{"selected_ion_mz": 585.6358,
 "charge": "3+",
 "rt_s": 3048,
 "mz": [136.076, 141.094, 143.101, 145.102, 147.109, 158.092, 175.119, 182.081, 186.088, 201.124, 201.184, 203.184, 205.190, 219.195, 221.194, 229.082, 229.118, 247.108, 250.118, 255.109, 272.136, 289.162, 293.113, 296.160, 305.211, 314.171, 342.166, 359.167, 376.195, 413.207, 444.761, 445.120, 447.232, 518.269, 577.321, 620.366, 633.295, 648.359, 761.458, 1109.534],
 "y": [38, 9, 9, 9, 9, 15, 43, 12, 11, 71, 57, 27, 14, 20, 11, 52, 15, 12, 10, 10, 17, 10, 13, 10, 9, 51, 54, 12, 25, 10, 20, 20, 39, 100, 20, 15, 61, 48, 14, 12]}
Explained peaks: {"y1 +R": 175.119, "y2 +N": 289.162, "y3 +S": 376.195, "y4 +A": 447.232, "y5 +A": 518.269, "y6 +D": 633.295, "b2 +[Acetyl]-AD": 229.082, "b3 +I": 342.166, "b4 +A": 413.207, "y1-NH3": 158.092, "y2-NH3": 272.136, "y3-NH3": 359.167, "a3": 314.171, "AN internal": 186.088, "DI-CO internal": 201.124, "DI internal": 229.118, "immonium Y": 136.076, "tag ion": 305.211}
Interpretation: [Acetyl]-ADIANYK[iTRAQ8plex]DAASNR (almost certain, 99%)
Mods: acetylation on the N-terminus and an iTRAQ 8-plex tag on K7
Calculated monoisotopic mass: 1753.8902 Da
Intensity explained: 62%
Bond coverage: 9 of 12
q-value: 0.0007
Observed mass: 1753.886 Da
Residues whose order the peaks leave open: A1-D2, N5-K7

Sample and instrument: Sample: Rattus rattus. Experimental condition: material: INS-1E insulinoma cells; strain: INS-1E. Protease used: trypsin. How were the spectra acquired? On LTQ Orbitrap Velos, using HCD.